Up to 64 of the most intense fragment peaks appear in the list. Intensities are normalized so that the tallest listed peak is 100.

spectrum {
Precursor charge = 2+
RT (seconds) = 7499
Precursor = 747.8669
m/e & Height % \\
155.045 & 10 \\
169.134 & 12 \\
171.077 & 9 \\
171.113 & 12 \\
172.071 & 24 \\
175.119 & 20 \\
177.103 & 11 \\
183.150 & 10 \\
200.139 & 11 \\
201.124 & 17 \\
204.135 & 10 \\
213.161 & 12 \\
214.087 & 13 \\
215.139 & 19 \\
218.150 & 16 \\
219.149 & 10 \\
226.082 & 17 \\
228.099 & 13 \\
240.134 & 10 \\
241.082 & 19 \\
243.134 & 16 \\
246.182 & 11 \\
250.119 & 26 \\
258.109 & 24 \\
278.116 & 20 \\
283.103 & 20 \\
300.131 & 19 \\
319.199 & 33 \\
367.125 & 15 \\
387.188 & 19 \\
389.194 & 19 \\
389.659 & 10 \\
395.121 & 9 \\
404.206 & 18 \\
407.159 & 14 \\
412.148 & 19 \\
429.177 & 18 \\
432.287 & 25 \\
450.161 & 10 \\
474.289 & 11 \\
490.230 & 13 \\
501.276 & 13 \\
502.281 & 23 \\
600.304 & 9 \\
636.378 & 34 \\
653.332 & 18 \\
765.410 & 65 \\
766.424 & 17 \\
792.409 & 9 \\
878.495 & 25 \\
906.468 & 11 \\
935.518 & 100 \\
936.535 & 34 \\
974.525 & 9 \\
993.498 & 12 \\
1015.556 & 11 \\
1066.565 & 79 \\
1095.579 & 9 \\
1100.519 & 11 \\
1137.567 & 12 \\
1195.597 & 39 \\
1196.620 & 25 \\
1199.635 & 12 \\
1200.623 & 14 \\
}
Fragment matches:
- y2, 218.150
- y3, 319.199
- y4, 432.287
- y6, 636.378
- y7, 765.410
- y8, 878.495
- y9, 935.518
- y10, 1066.565
- y11, 1195.597
- b2, 172.071
- b3, 300.131
- b4, 429.177
- y2-H2O, 200.139
- y2-NH3, 201.124
- y12-H2O^2, 653.332
- b2-NH3, 155.045
- b3-NH3, 283.103
- b4-NH3, 412.148
- internal GI, 171.113
- internal LT, 215.139
- internal IE, 243.134
- internal QE, 258.109
Plausible peptides:
1) GNQEMGIEGFLTAK 99%
PTMs: none; Molecular formula: C64H103N17O22S; Calculated monoisotopic mass: 1493.7184 Da; Mass error: +0.5 ppm; Matched intensity: 52%; Cleavages seen: 10 of 13; Source protein: Bacteriocin (aq_1760, O67639); Taxon: Aquifex aeolicus; Measured neutral mass: 1493.719 Da; Residues the ladder does not order: G1-N2, G9-F10, A13-K14

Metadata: The origin of the sample is Aquifex aeolicus. Sample conditions: strain: VF5; material: cells; medium: SME mineral medium with thiosulfate under H2/CO2; time: late exponential phase; extract: total protein extract (5% SDS), S-Trap digestion. The proteins were cleaved with trypsin. Instrument: Q Exactive, HCD.